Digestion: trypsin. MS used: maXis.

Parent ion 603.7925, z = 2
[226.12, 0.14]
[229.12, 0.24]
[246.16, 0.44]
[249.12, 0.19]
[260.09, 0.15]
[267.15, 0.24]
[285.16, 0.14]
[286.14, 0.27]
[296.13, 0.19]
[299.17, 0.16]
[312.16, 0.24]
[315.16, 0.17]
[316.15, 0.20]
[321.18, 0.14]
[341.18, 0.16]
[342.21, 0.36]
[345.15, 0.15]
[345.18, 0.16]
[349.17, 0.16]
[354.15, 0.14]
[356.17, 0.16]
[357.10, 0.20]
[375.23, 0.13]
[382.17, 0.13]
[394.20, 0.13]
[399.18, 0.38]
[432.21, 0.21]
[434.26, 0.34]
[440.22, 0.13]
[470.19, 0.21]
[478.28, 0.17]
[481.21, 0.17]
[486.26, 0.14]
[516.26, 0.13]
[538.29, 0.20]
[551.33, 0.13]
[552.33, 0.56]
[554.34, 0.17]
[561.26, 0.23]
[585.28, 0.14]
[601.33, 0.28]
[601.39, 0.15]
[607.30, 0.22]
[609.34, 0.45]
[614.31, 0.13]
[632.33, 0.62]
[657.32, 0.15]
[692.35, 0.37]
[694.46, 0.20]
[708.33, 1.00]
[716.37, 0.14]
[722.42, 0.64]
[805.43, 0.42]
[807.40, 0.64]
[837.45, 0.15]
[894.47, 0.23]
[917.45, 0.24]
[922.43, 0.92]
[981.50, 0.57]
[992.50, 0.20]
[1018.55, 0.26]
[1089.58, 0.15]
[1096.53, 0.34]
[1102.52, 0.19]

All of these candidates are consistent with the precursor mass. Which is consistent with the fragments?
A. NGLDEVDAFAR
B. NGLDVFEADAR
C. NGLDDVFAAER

NGLDVFEADAR, choice B.

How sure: 99%
Fragment annotation:
708.33: y(6)
922.43: y(8)
807.40: y(7)
246.16: y(2)
286.14: int(GLD)
267.15: b(3)-H2O
561.26: y(5)
432.21: y(4)
285.16: b(3)
382.17: b(4)-H2O